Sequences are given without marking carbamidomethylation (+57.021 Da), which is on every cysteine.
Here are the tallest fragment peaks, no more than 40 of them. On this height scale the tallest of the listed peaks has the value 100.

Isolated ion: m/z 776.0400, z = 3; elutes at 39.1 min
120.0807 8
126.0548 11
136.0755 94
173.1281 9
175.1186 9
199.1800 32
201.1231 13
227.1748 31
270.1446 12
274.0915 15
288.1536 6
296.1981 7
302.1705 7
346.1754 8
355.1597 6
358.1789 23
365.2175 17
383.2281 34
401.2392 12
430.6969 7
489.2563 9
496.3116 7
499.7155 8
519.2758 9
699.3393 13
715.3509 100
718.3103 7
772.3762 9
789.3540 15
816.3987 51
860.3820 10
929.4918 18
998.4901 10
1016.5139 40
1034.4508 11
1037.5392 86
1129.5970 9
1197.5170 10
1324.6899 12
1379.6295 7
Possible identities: {"[Gln->pyro-Glu]-QSNNKYAASSYLSLTPEQWR": "very strong, 99%"}
PTMs: cyclisation to pyroglutamate on the N-terminus
Formula: C103H152N28O34
Explained intensity: 54%
Organism: Homo sapiens
Labelled peaks:
715.3509,y5+
136.0755,imm(Y)
816.3987,y6+
1016.5139,y8+
358.1789,y5++
789.3540,b7+
201.1231,internal LS
1034.4508,b10+
860.3820,b8+
1197.5170,b11+
489.2563,y3+
173.1281,internal LS-CO
175.1186,y1+
1129.5970,y9+
430.6969,b8++
718.3103,b6+
302.1705,internal SLT
1379.6295,b13-H2O+
355.1597,internal PEQ

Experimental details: In terms of species, the sample is from Homo sapiens. Recorded for this sample: material: urine; clinical group: healthy; extract: protein fraction (ultrafiltration retentate, digested); fraction: fraction 3-5; method: LC-MS/MS, Q Exactive. Fragmentation mode: HCD.